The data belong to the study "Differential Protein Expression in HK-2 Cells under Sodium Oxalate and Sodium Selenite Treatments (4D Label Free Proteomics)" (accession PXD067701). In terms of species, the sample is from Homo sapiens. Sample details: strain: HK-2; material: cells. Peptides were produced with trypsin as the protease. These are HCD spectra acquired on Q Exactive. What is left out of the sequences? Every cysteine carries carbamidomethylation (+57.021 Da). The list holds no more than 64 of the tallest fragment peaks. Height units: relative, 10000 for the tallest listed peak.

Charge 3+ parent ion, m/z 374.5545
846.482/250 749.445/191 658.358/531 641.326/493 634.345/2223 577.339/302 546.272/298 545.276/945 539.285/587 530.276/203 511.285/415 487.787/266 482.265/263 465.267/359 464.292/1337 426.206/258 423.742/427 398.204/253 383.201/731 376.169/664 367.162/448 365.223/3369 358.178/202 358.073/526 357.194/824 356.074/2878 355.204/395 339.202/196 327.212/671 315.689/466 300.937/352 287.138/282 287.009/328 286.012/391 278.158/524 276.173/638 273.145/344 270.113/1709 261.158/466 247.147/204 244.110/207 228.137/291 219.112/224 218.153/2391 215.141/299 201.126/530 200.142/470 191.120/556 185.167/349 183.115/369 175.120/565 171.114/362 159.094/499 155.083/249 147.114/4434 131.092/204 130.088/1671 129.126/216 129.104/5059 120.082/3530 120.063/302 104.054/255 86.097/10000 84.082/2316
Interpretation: FKPGDLVFAK
Match confidence: near certain
Chemical formula: C55H84N12O13; Mass error: +12.1 ppm; Bond coverage: 7 of 9; From protein: Hepatoma-derived growth factor-related protein 2 (HDGFL2, Q7Z4V5); Precursor neutral mass: 1120.642 Da; Stretches of unproven order: P3-D5
Ions assigned:
- 84.08: imm(K-NH3)
- 86.10: imm(L/I)
- 120.08: imm(F)
- 129.10: y1-H2O
- 130.09: y1-NH3
- 131.09: y1-NH3 M+1
- 147.11: y1
- 155.08: internal PG
- 183.12: y3^2
- 200.14: y2-H2O
- 201.13: y2-NH3
- 218.15: y2
- 247.15: internal VF
- 270.11: internal PGD
- 273.15: b5^2
- 276.17: b2
- 365.22: y3
- 398.20: internal KPGD
- 423.74: y8^2
- 464.29: y4
- 482.27: internal PGDLV
- 487.79: y9^2
- 545.28: b5
- 658.36: b6
- 846.48: y8